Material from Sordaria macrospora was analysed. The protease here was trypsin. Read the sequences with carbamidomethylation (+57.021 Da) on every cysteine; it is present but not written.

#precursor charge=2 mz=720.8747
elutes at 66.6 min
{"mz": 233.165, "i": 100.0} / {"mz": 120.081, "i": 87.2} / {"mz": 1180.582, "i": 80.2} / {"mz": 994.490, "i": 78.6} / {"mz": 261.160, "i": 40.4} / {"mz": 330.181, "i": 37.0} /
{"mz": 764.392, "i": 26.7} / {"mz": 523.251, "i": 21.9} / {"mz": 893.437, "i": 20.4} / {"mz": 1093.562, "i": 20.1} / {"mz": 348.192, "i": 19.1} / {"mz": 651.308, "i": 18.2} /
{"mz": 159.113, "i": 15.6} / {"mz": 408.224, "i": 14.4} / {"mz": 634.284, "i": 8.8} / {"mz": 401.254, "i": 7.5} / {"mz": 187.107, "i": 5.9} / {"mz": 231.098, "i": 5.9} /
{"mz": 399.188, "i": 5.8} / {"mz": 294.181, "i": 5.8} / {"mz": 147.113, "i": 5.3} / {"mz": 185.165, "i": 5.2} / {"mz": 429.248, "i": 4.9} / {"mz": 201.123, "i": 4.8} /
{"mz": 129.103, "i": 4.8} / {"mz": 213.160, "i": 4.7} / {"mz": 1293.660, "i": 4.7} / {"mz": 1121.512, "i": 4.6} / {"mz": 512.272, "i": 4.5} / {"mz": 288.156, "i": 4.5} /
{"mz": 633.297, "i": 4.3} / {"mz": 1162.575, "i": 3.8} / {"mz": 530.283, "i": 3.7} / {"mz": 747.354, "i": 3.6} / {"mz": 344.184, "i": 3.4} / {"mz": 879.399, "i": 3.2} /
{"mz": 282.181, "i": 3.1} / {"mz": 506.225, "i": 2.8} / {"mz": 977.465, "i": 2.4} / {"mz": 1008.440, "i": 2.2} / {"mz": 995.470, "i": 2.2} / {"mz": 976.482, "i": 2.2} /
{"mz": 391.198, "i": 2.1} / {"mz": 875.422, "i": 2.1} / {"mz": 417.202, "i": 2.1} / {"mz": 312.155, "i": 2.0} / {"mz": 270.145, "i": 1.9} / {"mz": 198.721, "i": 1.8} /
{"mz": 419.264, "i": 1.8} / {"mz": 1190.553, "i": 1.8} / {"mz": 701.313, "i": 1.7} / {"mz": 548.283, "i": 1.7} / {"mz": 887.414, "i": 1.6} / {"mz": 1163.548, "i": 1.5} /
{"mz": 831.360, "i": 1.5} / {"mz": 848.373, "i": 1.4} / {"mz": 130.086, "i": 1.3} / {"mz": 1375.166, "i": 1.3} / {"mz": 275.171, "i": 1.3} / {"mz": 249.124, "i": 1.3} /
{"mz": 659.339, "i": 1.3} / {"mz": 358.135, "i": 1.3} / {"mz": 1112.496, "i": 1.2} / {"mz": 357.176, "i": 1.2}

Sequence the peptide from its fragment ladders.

The precursor at m/z 720.8747, charge 2+, has a neutral mass of 1439.735 Da.

y series read C-terminus first; origin at water plus a proton (19.018):
y1 147.113: +128.095 = K
y2 294.181: +147.068 = F
y3 408.224: +114.043 = N
y4 523.251: +115.027 = D
y5 651.308: +128.057 = Q
y6 764.392: +113.084 = L/I
y7 893.437: +129.045 = E
y8 994.490: +101.053 = T
y9 1093.562: +99.072 = V
y10 1180.582: +87.020 = S
y11 1293.660: +113.078 = L/I
Delta mass, final y ion to intact peptide (MH+): 147.08 = F

b ions read from the N-terminal end; the starting point is a proton (1.007):
b2 261.160: +260.153 = maybe F + L/I; order not shown
b3 348.192: +87.032 = S

The matched sequence, FLSVTELQDNFK, has a theoretical mass of 1439.730 Da. Telling L from I takes more than these masses.

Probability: 99%
Explained peaks: {"147.113": "y1 +K", "294.181": "y2 +F", "408.224": "y3 +N", "523.251": "y4 +D", "651.308": "y5 +Q", "764.392": "y6 +L", "893.437": "y7 +E", "994.490": "y8 +T", "1093.562": "y9 +V", "1180.582": "y10 +S", "1293.660": "y11 +L", "261.160": "b2 +FL", "348.192": "b3 +S", "129.103": "y1-H2O", "130.086": "y1-NH3", "391.198": "y3-NH3", "506.225": "y4-NH3", "633.297": "y5-H2O", "634.284": "y5-NH3", "875.422": "y7-H2O", "976.482": "y8-H2O", "977.465": "y8-NH3", "1162.575": "y10-H2O", "1163.548": "y10-NH3", "330.181": "b3-H2O", "429.248": "b4-H2O", "659.339": "b6-H2O", "233.165": "a2", "159.113": "int(SV-CO)", "187.107": "int(SV)", "201.123": "int(LS)", "231.098": "int(TE)", "270.145": "int(SVT-H2O)", "288.156": "int(SVT)", "344.184": "int(TEL)", "357.176": "int(LQD)", "358.135": "int(QDN)", "120.081": "F immonium"}